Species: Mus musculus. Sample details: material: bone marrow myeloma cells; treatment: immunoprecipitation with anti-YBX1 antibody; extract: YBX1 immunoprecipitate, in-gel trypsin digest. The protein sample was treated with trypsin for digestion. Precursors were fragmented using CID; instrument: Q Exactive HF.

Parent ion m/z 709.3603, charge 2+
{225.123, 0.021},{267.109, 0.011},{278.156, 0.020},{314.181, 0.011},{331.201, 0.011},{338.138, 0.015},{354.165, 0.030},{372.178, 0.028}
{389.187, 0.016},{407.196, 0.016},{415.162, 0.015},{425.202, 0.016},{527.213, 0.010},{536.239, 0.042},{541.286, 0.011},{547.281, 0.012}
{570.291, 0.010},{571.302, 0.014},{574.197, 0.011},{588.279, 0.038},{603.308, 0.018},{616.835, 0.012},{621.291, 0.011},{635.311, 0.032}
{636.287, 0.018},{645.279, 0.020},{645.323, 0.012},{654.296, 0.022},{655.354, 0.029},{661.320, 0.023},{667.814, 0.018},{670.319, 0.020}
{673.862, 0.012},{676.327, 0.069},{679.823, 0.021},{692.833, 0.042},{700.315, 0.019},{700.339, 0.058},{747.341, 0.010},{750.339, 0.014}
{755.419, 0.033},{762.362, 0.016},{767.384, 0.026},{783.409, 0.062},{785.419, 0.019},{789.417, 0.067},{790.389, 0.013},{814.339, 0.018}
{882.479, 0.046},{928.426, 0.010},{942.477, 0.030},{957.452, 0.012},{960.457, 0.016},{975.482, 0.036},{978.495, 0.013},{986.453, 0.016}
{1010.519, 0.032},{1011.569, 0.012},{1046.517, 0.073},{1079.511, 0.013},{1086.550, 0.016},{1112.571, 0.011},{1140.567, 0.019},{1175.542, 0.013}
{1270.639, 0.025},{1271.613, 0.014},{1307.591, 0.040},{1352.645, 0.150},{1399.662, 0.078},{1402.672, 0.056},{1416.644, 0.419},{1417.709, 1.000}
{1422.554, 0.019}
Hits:
  RALE[Carbamidomethyl]QQVEEMK - long shot
  [Carbamidomethyl]-RALEQQVEEMK - long shot
Measured neutral mass: 1416.706 Da
Interpreted peaks, assuming the first:
y2: 278.156
y3: 407.196
y4: 536.239
y5: 635.311
b5: 655.354
b6: 783.409
b7: 882.479
b9: 1140.567
b10: 1271.613
y3-H2O: 389.187
a6: 755.419
a9: 1112.571
prec: 1417.709